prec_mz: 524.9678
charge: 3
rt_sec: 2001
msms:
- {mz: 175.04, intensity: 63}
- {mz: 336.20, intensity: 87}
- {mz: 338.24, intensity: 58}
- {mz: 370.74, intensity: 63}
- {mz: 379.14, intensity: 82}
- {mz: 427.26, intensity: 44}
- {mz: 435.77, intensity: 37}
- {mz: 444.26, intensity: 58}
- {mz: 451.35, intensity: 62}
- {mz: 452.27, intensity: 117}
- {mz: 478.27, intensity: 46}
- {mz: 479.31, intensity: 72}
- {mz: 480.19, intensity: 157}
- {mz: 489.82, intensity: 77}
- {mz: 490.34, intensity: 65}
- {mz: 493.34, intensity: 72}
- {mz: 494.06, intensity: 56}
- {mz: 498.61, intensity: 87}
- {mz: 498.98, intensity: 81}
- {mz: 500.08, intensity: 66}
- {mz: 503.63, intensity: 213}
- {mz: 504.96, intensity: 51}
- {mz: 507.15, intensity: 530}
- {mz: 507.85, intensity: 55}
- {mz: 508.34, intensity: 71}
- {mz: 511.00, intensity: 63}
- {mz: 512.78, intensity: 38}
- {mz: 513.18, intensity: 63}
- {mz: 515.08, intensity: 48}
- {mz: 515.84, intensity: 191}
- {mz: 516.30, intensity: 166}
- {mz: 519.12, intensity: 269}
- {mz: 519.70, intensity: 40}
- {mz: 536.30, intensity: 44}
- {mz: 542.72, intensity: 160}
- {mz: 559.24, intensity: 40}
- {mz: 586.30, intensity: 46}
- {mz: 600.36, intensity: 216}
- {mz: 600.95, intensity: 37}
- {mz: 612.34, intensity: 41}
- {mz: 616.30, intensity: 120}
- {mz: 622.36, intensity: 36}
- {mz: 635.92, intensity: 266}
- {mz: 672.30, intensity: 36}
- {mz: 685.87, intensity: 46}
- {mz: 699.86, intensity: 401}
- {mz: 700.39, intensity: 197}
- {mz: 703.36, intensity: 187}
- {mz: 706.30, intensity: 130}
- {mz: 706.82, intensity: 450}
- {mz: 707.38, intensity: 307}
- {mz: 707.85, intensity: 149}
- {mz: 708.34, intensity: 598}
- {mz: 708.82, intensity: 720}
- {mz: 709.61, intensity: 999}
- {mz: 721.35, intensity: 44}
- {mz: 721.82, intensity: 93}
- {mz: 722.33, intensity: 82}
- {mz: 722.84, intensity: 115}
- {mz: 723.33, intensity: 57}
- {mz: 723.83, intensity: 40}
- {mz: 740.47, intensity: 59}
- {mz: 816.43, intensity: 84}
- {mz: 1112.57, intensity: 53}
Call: (+304.21)-RPAQLSGGQAQR - very strong, 99%
Formula: C59[13C]7H114N22[15N]2O20
Precursor error: -0.1 ppm
Explained intensity: 24%
Protein: Molybdenum transport system permease protein ModB (KY5_2511c, A0A291Q744)
Position in protein: 423-434
Taxon: Streptomyces formicae
Neutral mass: 1571.882 Da
Explained peaks: 699.86 is b11²⁺, 519.12 is parent-H2O³⁺, 635.92 is b10²⁺, 600.36 is b9²⁺, 703.36 is y7, 616.30 is y6, 816.43 is y8, 379.14 is b4²⁺, 498.98 is b7-H2O²⁺, 479.31 is b6²⁺, 175.04 is y1, 740.47 is b4-NH3, 507.85 is b7²⁺, 1112.57 is y11, 536.30 is b8²⁺, 612.34 is b3-NH3, 559.24 is y5, 435.77 is b5²⁺

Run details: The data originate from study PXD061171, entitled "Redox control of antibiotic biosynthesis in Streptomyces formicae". Species sampled: Streptomyces formicae. Digestion: trypsin. Fragment spectra were generated by CID and measured on Orbitrap Eclipse. Fragment masses are of low resolution, good to about 0.5 m/z.